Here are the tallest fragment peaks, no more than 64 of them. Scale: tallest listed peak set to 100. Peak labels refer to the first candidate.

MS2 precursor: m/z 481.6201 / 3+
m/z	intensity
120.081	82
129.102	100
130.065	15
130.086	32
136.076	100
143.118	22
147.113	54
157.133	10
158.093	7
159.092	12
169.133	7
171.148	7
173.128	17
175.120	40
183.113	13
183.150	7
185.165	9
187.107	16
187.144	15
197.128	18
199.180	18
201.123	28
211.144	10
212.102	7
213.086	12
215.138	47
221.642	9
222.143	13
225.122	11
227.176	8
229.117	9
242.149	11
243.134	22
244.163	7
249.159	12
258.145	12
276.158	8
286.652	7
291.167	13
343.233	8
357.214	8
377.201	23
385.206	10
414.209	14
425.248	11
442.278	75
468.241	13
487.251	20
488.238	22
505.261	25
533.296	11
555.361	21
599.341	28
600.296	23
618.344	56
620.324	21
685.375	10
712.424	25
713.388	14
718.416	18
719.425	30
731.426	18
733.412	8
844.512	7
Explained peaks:
- y1 +K, 147.113
- y2 +E, 276.158
- y3 +T, 377.201
- y4 +Q, 505.261
- y5 +L, 618.344
- y6 +L, 731.426
- y7 +L, 844.512
- b3 +LKD, 357.214
- b5 +LE, 599.341
- b6 +L, 712.424
- y1-H2O, 129.102
- y1-NH3, 130.086
- y2-H2O, 258.145
- y4-H2O, 487.251
- y4-NH3, 488.238
- b5-H2O^2, 291.167
Rank 1: LKDLELLLQTEK (very high)
Elemental formula: C65H115N15O21 | Precursor mass error: -0.5 ppm | Explained intensity: 33% | Residues whose order the peaks leave open: L1-D3, L4-E5

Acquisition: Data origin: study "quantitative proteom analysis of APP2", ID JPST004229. The sample analysed here came from Arabidopsis thaliana. Protease for the digest: trypsin. Data were collected with HCD fragmentation on Orbitrap Exploris 480.